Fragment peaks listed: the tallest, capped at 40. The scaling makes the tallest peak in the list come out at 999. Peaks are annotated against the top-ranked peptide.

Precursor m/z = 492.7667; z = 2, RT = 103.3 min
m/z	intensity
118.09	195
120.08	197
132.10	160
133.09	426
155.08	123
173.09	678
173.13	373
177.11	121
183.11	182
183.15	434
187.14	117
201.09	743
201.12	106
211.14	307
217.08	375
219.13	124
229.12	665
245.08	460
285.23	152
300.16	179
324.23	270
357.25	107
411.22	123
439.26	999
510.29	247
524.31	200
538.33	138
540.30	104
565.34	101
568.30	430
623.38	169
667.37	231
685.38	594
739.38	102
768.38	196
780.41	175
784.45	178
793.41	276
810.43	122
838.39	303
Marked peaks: y1 118.09, y6 685.38, y7 784.45, b2 201.09, b3 300.16, b5 510.29, b6 623.38, y2-H2O 229.12, y6-H2O 667.37, a2 173.09, int PLL 324.23, int EVPL 439.26, int PLLDE 568.30
Sequences that fit:
  AEVPLLDEV: 99%
Calculated mass: 983.5175 Da; Precursor error: +1.3 ppm; Intensity explained: 50%; Bonds covered: 5 of 8; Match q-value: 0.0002; Source protein: Drebrin (DBN1, Q16643); Protein positions: 507-515; Organism: Homo sapiens; Neutral mass: 983.519 Da

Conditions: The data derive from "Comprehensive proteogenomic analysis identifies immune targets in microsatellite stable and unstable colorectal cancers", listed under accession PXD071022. Species: Homo sapiens. Sample conditions: material: primary tumor tissue (large intestine); clinical group: mucinous adenocarcinoma; extract: HLA class I peptides (W6/32 immunoprecipitation). Undigested sample; no protease applied. The instrument in this experiment was Orbitrap Ascend.